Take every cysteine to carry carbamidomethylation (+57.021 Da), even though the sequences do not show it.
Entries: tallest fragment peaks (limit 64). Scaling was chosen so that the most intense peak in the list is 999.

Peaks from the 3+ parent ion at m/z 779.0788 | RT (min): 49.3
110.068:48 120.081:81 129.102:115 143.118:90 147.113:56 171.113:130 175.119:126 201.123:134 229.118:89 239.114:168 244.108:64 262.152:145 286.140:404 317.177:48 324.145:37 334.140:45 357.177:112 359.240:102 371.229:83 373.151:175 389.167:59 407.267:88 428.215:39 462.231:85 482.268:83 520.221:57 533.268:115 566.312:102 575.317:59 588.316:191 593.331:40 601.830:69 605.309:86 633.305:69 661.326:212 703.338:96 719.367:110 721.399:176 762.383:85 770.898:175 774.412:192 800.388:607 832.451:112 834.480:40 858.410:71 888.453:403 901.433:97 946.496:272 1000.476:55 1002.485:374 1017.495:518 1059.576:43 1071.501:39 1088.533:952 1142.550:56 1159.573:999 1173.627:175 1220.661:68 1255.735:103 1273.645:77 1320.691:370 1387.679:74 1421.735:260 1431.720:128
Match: KNIVEHIEVSALTTPDNDLAR (high)
Molecular formula: C100H167N29O35
Theoretical neutral mass: 2334.2179 Da
Intensity explained: 25%
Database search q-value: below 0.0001
From protein: ABC transporter permease (FUT82_07555, A0A0B7GVT5)
Position in protein: 224-244
Neutral mass: 2334.215 Da
Labelled peaks:
110.068 48 ?
120.081 81 ?
129.102 115 ?
143.118 90 ?
147.113 56 ?
171.113 130 ?
175.119 126 y1
201.123 134 ?
229.118 89 ?
239.114 168 ?
244.108 64 ?
262.152 145 ?
286.140 404 ?
317.177 48 ?
324.145 37 ?
334.140 45 ?
357.177 112 ?
359.240 102 y3
371.229 83 int. VSAL
373.151 175 ?
389.167 59 ?
407.267 88 ?
428.215 39 ?
462.231 85 ?
482.268 83 b8²⁺
520.221 57 ?
533.268 115 ?
566.312 102 b10-H2O²⁺
575.317 59 b10²⁺
588.316 191 y5
593.331 40 ?
601.830 69 b11-H2O²⁺
605.309 86 ?
633.305 69 ?
661.326 212 ?
703.338 96 y6
719.367 110 ?
721.399 176 b6
762.383 85 ?
770.898 175 ?
774.412 192 ?
800.388 607 y7
832.451 112 ?
834.480 40 b7
858.410 71 ?
888.453 403 ?
901.433 97 y8
946.496 272 b8-NH3
1000.476 55 ?
1002.485 374 y9
1017.495 518 ?
1059.576 43 ?
1071.501 39 ?
1088.533 952 ?
1142.550 56 ?
1159.573 999 ?
1173.627 175 ?
1220.661 68 b11
1255.735 103 ?
1273.645 77 y12
1320.691 370 ?
1387.679 74 ?
1421.735 260 ?
1431.720 128 ?
Likely co-fragmented peptide: HTFNINLGEIGTSR [z=2] - b2 239.11, y2 262.15, y7 719.37, y8 832.45, y10 1059.58, y11 1173.63, y12 1320.69, y13 1421.74

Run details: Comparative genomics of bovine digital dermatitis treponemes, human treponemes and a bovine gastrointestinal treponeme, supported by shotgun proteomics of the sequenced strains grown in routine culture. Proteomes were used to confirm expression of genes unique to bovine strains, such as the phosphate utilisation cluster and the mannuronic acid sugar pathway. Recorded for this sample: organism: Treponema phagedenis; material: cell pellet. For digestion, trypsin was used. Spectra were acquired on Q Exactive.